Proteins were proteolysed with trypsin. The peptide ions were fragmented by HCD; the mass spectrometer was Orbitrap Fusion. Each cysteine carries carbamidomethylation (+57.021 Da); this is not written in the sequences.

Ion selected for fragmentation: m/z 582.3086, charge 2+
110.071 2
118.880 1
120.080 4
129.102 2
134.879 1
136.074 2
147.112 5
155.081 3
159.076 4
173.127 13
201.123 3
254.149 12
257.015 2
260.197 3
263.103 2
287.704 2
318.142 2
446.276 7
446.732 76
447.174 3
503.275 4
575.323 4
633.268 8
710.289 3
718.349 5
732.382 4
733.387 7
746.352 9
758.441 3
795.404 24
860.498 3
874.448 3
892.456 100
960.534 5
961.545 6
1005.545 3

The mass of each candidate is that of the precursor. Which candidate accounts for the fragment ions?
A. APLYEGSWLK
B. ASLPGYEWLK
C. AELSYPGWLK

Chosen: B (ASLPGYEWLK). Matched b and y ions: 4 for A, 11 for B and 4 for C.

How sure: near certain
Annotated peaks: 147.112 = y1, 260.197 = y2, 446.276 = y3, 575.323 = y4, 795.404 = y6, 892.456 = y7, 446.732 = y7++, 1005.545 = y8, 503.275 = y8++, 159.076 = b2, 718.349 = b7, 129.102 = y1-H2O, 874.448 = y7-H2O, 254.149 = b3-H2O, 155.081 = PG internal, 173.127 = SL-CO internal, 201.123 = SL internal, 318.142 = PGY internal, 633.268 = PGYEW internal, 746.352 = PGYEWL internal, 136.074 = immonium Y